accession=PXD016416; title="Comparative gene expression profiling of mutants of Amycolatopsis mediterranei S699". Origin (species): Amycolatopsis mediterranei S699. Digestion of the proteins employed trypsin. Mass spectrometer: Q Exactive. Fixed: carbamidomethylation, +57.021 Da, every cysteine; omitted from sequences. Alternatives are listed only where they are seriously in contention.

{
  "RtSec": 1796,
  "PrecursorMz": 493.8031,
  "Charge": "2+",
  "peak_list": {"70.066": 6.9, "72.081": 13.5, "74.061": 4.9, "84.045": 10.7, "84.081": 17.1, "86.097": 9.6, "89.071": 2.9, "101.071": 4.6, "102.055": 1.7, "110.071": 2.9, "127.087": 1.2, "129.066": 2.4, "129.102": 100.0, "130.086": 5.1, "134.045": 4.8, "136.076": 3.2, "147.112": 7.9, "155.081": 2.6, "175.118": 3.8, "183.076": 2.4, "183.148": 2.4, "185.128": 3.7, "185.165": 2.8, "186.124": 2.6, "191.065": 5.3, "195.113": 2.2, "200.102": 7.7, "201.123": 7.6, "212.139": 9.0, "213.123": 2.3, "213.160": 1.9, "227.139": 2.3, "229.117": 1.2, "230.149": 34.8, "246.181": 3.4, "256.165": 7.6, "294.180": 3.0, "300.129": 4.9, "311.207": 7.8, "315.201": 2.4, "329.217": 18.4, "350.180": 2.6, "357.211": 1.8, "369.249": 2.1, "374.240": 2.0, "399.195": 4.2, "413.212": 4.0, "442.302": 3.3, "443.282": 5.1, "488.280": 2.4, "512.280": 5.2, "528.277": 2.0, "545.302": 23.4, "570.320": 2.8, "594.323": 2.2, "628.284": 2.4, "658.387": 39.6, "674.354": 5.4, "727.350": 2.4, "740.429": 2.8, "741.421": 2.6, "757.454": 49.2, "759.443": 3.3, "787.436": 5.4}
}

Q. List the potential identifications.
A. TKVIGNQVK
Match confidence: 0.99
Close rivals: -

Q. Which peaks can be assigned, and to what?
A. 72.08: imm(V), 74.06: a1, 84.05: imm(Q-NH3), 84.08: imm(K-NH3), 86.10: imm(L/I), 101.07: imm(Q), 129.10: y1-H2O, 130.09: y1-NH3, 147.11: y1, 185.17: internal VI-CO, 212.14: b2-H2O, 213.12: b2-NH3, 213.16: internal VI, 230.15: b2, 246.18: y2, 300.13: internal GNQ, 311.21: b3-H2O, 329.22: b3, 357.21: y3-NH3, 374.24: y3, 399.20: internal GNQV, 413.21: internal IGNQ, 442.30: b4, 443.28: y8^2+, 488.28: y4, 528.28: y5-NH3, 545.30: y5, 658.39: y6, 740.43: y7-NH3, 741.42: b7, 757.45: y7

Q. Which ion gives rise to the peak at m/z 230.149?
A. What appears at m/z 230.149 is b2, namely the first 2 residues (TK), charge 1+.

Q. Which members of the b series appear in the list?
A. b2, b3, b4 and b7.

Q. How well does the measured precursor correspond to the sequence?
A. The calculated value is m/z 493.8033, and the resulting error is -0.4 ppm.